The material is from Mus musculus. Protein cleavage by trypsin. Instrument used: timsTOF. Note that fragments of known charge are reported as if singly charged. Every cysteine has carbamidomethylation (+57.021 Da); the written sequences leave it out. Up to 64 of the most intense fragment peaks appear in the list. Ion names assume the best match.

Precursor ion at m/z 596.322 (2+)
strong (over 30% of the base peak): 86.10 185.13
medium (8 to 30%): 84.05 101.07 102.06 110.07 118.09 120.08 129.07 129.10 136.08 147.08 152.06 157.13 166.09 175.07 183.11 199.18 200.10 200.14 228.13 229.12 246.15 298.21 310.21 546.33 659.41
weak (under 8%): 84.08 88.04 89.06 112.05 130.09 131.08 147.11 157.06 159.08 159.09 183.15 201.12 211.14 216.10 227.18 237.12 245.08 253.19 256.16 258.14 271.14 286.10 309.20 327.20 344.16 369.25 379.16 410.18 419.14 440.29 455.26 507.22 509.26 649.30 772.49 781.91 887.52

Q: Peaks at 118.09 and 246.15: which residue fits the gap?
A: With a residue mass of 128.06, glutamine (Q) matches the gap of 128.06.

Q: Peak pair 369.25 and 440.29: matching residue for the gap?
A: A residue mass of 71.04, that of alanine (A), matches the observed gap of 71.04.

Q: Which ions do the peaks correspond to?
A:
118.09  y1
246.15  y2
185.13  b2
298.21  b3
369.25  b4
440.29  b5
228.13  y2-H2O
229.12  y2-NH3
157.13  a2
216.10  internal SGA
256.16  internal IAA
271.14  internal AAQ
344.16  internal SGAQ
379.16  internal QYS
84.05  imm Q-NH3
86.10  imm L/I
101.07  imm Q
136.08  imm Y

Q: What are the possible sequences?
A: ALIAAQYSGAQV
Confidence in the match: strong
Alternatives: nothing close

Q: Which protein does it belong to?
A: Elongation factor 1-gamma (Eef1g, Q9D8N0), residues 18 to 29.